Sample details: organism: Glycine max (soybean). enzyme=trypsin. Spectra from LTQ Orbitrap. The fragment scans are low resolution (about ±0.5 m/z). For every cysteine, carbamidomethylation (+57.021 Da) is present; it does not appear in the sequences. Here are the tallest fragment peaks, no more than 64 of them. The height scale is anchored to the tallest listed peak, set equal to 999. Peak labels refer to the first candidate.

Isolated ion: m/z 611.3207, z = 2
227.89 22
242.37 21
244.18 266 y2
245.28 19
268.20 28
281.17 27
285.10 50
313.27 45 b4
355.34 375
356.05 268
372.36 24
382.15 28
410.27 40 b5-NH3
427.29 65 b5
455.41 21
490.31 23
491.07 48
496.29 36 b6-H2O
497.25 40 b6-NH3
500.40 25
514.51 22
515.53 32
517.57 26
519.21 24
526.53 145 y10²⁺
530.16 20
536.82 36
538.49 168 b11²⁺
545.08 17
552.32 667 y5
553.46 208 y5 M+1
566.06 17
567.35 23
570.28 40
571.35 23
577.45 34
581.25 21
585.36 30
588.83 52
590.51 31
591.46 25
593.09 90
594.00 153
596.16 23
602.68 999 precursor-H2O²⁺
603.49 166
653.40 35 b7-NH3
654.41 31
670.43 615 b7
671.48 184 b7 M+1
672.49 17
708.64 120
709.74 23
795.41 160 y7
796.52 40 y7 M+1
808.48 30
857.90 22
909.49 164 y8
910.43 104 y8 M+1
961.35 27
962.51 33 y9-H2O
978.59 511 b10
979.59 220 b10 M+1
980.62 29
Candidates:
* VAAANSRPPNPQ [very high, 99%]
Modified residues: none; Calculated mass: 1220.6262 Da; Mass error: +0.5 ppm; Explained intensity: 68%; Backbone bonds with an ion: 6 of 11; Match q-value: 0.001; Measured neutral mass: 1220.627 Da; Residues the ladder does not order: V1-A2, S6-R7, P8-N10